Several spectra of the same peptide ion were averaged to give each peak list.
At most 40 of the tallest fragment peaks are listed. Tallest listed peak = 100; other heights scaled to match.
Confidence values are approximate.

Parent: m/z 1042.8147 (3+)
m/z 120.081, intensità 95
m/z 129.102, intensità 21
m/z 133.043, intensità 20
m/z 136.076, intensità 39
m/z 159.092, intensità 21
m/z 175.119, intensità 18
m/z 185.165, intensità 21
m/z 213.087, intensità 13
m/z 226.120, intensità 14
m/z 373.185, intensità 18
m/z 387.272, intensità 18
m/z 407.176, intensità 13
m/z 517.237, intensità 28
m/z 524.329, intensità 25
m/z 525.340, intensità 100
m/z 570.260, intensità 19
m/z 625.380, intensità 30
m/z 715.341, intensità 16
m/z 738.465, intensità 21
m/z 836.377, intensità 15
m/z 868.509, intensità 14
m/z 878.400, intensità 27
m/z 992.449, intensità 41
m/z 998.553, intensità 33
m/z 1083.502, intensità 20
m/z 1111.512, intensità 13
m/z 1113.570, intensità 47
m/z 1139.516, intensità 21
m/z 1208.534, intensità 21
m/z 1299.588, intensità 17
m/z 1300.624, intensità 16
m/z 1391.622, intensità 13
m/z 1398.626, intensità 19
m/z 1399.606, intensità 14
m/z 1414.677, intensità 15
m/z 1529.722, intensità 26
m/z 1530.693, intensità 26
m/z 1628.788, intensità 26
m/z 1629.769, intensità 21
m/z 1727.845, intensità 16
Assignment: RTDGSPTYN[+0.9840]FC[+57.0215]VVVDDWDMEITHVIR
Confidence: almost certain, 99%
Alternatives: none
PTMs: deamidation on N9 and carbamidomethylation on C11
Cleavages seen: 15 of 25
Protein's organism: Escherichia coli
Stretches of unproven order: R1-D3, G4-S5, P6-T7, N9-V12, D16-W17, M19-E20, V24-I25
Fragment ions: 120.081 imm F, 133.043 imm C(cam), 136.076 imm Y, 159.092 imm W, 175.119 y1, 373.185 b3, 387.272 y3, 407.176 internal FC[+57.0215]V, 517.237 b5, 524.329 y4, 625.380 y5, 715.341 b7, 738.465 y6, 878.400 b8, 998.553 y8, 1113.570 y9, 1399.606 b12, 1414.677 y11, 1529.722 y12, 1628.788 y13, 1629.769 y13 isotope, 1727.845 y14

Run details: The biological material was derived from Escherichia coli. Fragmented using HCD.